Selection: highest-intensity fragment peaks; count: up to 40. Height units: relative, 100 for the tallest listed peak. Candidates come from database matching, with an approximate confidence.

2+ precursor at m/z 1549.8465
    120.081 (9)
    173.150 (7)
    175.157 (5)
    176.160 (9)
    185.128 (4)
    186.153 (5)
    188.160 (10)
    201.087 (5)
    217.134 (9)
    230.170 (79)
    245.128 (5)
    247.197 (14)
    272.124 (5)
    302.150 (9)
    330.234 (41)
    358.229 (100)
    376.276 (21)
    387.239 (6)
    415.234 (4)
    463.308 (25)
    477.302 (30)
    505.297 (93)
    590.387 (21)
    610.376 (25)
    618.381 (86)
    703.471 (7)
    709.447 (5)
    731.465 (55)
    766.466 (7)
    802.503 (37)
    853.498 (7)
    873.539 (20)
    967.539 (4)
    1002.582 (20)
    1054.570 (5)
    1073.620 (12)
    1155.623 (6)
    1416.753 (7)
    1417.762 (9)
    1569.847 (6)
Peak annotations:
y1 +K[+229.1629]	376.276
y2 +S	463.308
y3 +F	610.376
y4 +V	709.447
y5 +G	766.466
y6 +S	853.498
y7 +N	967.539
y8 +S	1054.570
y9 +T	1155.623
y13	1569.847
b1 +[+229.1629]-Q	358.229
b2 +F	505.297
b3 +L	618.381
b4 +L	731.465
b5 +A	802.503
b6 +A	873.539
b7 +E	1002.582
b8 +A	1073.620
b11 +IDD	1416.753
a1	330.234
a2	477.302
a3	590.387
a4	703.471
LA internal	185.128
AE internal	201.087
PF-CO internal	217.134
PF internal	245.128
AAE internal	272.124
PFG internal	302.150
IPFG internal	415.234
Imm-F	120.081
tag ion	230.170
b11 iso1	1417.762
Plausible peptides:
1. [+229.1629]-QFLLAAEAIDDIPFGITSNSGVFSK[+229.1629] (confidence 99%)
Mods: a TMT 6/10/11-plex tag on the N-terminus and a TMT 6/10/11-plex tag on K25 | Elemental formula: C137[13C]8H226N30[15N]2O42 | Calculated mass: 3097.6741 Da | Precursor error: +1.4 ppm | Explained intensity: 93% | Backbone bonds with an ion: 19 of 24 | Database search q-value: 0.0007 | Taxon: Mus musculus | Observed mass: 3097.678 Da

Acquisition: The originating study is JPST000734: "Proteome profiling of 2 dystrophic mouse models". The sample material stems from Mus musculus. The sample: strain: C57BL/6 background; material: tibialis anterior muscle; health: mixed: healthy and Duchenne muscular dystrophy models; time: 16 weeks of age; multiplexed genotypes: wild type, mdx, mdx52 (3 mice each); fraction: IEF fraction 25. The proteins had been digested by trypsin. The fragmentation method was HCD, and the measurements were made on Q Exactive.